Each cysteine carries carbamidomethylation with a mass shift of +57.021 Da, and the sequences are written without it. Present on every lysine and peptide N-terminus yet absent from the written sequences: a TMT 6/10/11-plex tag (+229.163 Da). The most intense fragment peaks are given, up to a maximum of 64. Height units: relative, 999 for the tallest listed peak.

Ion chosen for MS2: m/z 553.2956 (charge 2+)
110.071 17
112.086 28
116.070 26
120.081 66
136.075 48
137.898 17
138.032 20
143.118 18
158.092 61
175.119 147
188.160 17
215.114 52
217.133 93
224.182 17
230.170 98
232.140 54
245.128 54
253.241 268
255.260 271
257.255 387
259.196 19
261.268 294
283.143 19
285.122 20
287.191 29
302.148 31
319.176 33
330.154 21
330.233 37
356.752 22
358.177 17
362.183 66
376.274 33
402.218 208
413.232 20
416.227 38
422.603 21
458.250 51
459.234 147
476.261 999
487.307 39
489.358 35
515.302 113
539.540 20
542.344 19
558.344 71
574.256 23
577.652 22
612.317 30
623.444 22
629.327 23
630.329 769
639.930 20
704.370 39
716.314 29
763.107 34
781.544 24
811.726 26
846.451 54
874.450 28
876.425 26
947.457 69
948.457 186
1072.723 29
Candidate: GDLDPFGR
P(correct): 99%
Not ruled out: none close
Mods: only the fixed ones | Molecular formula: C46[13C]4H77N12[15N]O15 | Monoisotopic mass: 1104.5767 Da | Precursor error: -0.0 ppm | Intensity explained: 59% | Bonds covered: 6 of 7 | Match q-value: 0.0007 | Measured neutral mass: 1104.577 Da | Stretches of unproven order: P5-F6
Ions assigned:
  476.26 y4
  630.33 b4
  402.22 b2
  175.12 y1
  459.23 y4-NH3
  515.30 b3
  230.17 whole tag
  217.13 int(PF-CO)
  120.08 imm. F
  362.18 y3-NH3
  158.09 y1-NH3
  245.13 int(PF)
  846.45 a6
  232.14 y2
  215.11 y2-NH3
  458.25 y4-H2O
  487.31 a3
  704.37 y6
  302.15 int(PFG)
  612.32 b4-H2O
  287.19 b1
  112.09 imm. R-NH3
  874.45 b6
  574.26 y5-NH3
  259.20 a1

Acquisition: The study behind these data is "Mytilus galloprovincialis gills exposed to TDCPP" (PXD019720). The biological material was derived from Mytilus galloprovincialis. Sample details: run type: fraction series; material: gills; mixed conditions: control, solvent control (acetone) and TDCPP 10 µg/L at 7 and 28 days; extract: high pH reversed-phase peptide fraction; fraction: fraction 3. Digested with trypsin. Measurements were performed with LTQ Orbitrap Elite as the instrument.